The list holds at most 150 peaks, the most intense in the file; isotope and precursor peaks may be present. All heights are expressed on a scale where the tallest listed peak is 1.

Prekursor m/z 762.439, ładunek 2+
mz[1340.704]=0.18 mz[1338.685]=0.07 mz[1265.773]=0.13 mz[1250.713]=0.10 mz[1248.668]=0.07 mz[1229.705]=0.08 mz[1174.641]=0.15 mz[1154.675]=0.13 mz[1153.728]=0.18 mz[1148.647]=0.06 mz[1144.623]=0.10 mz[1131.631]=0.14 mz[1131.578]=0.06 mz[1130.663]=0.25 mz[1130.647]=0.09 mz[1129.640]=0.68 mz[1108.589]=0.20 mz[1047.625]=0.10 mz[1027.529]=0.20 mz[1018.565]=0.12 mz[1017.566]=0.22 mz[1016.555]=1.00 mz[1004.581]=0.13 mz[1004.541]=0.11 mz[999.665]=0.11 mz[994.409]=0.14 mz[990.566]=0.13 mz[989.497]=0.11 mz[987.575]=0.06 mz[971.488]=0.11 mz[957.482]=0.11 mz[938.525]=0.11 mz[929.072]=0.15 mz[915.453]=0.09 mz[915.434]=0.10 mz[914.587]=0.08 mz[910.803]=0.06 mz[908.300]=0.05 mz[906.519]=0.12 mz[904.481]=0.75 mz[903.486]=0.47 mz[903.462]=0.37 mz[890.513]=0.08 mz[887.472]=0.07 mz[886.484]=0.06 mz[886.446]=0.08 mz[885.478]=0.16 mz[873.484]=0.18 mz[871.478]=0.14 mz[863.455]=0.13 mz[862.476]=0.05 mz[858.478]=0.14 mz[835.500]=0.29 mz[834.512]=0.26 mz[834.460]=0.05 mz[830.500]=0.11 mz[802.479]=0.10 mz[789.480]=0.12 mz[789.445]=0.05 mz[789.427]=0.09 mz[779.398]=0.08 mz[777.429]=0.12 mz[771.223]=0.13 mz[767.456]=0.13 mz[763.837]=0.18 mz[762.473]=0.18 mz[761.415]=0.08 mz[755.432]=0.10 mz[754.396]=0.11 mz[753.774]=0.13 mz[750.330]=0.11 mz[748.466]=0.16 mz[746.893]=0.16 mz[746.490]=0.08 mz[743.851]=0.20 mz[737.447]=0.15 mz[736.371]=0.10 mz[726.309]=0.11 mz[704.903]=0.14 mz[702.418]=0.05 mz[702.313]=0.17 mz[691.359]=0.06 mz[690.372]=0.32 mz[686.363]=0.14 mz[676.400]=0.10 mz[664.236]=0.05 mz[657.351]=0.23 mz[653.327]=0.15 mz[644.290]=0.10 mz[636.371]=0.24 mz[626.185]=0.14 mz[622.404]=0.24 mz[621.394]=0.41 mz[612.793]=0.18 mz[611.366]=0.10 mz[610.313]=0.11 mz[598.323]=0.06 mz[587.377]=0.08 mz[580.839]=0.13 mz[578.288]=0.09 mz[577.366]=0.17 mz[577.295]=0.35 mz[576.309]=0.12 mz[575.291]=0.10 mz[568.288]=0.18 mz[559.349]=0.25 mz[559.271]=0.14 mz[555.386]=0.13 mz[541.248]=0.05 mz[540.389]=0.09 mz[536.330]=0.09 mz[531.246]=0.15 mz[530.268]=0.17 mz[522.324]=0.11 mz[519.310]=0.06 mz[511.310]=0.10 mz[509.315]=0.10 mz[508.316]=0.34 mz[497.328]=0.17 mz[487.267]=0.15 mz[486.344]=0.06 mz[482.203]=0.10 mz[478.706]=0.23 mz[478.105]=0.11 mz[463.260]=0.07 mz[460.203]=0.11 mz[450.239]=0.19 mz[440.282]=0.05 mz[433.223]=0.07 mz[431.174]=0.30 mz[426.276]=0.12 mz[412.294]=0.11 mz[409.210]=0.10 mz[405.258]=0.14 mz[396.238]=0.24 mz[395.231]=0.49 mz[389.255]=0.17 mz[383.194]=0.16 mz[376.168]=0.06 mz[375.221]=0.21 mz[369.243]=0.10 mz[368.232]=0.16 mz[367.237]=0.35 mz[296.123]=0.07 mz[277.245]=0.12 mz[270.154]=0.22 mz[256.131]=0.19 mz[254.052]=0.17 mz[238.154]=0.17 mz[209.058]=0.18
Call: (-17.03)-QLAVLLNVLDSDIK [90%]
Matched intensity: 27%
Bond coverage: 7 of 13
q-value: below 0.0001
Protein match: Dyslexia-associated protein KIAA0319 (KIAA0319, Q5VV43)
Neutral mass: 1522.863 Da
Stretches of unproven order: Q1-V4, D10-S11, D12-K14
Labelled peaks: y3 (375.221); y5 (577.295); y6 (690.372); y7 (789.445); y8 (903.486); y9 (1016.555); y10 (1129.640); b4 (395.231); b5 (508.316); b6 (621.394); b8 (834.512); y5-18 (559.271); y8-18 (885.478); y8-17 (886.446); b11-18 (1131.631); a4 (367.237); b4 13C (396.238); b5 13C (509.315); y8-18 13C (886.484); y9 13C (1017.566); y9 13C2 (1018.565); y10 13C (1130.647)

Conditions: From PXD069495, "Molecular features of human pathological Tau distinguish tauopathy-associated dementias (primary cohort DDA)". The sample was prepared from Homo sapiens. Conditions of this sample: material: cerebral cortex; clinical group: chronic traumatic encephalopathy; extract: sarkosyl-insoluble fraction. The enzyme used for digestion was trypsin. Which instrument? timsTOF Pro.